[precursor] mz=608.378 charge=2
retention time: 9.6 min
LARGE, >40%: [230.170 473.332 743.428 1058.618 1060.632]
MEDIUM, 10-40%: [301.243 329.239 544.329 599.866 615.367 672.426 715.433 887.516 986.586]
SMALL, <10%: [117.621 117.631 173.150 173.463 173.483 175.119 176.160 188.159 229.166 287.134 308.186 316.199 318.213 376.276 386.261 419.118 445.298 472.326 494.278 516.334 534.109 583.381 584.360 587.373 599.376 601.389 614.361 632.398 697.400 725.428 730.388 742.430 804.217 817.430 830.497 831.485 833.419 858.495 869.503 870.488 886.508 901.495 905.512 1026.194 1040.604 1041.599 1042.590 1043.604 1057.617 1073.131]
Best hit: (tmt)-VGSAAQPK(tmt)
ID confidence: secure, 99%
Modified residues: a TMT 6/10/11-plex tag on the N-terminus and a TMT 6/10/11-plex tag on K8; Matched intensity: 60%; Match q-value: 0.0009; Protein match: ATP synthase subunit alpha, chloroplastic (atpA, P26526); Residues: 367-374; Protein's organism: Chlamydomonas reinhardtii; Residues whose order the peaks leave open: S3-A4
Peak assignments:
whole tag	230.170
int GSAA	287.134
a1	301.243
b1	329.239
y1	376.276
b2	386.261
a3	445.298
y2	473.332
a4	516.334
b4	544.329
y3-H2O	583.381
y3-NH3	584.360
a5	587.373
parent-H2O 2+	599.376
parent-NH3 2+	599.866
y3	601.389
b5	615.367
y4	672.426
a6	715.433
b6	743.428
y6	830.497
y7-H2O	869.503
y7-NH3	870.488
y7	887.516

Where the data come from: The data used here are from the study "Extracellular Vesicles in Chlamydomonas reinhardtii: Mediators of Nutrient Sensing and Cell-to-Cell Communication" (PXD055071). The origin of the sample is Chlamydomonas reinhardtii. The sample: material: extracellular vesicles from culture medium. Enzyme: trypsin. For these measurements the instrument was Orbitrap Fusion and fragmentation was done by HCD.